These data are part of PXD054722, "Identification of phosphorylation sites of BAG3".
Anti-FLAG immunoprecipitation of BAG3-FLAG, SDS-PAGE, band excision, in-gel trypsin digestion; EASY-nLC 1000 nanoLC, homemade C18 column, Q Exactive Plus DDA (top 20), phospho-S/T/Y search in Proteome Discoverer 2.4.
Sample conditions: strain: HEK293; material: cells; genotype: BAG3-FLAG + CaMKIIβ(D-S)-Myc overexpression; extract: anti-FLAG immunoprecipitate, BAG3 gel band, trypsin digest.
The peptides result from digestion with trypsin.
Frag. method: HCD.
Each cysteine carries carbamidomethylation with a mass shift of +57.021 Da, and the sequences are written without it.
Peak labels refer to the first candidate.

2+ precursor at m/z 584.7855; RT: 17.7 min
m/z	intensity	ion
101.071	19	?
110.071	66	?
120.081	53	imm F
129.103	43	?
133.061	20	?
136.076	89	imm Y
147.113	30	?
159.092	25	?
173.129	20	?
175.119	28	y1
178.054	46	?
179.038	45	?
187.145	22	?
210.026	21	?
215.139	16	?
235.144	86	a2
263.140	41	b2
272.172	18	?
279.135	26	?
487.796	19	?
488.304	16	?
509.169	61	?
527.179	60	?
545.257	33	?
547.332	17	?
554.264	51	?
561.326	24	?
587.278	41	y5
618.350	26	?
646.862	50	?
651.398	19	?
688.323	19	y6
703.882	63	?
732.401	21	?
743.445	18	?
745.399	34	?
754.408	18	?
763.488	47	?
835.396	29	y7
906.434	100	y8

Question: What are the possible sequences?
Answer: YVAFTPEGER [99%]

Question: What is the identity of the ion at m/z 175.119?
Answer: The identity of the m/z 175.119 peak is y1: the last residue (R), charge 1+.

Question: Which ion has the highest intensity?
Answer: m/z 906.434 is y8: the last 8 residues (AFTPEGER), charge 1+.

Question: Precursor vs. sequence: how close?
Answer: We calculate m/z 584.7853, so the error is +0.3 ppm.

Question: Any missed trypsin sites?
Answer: Zero missed sites.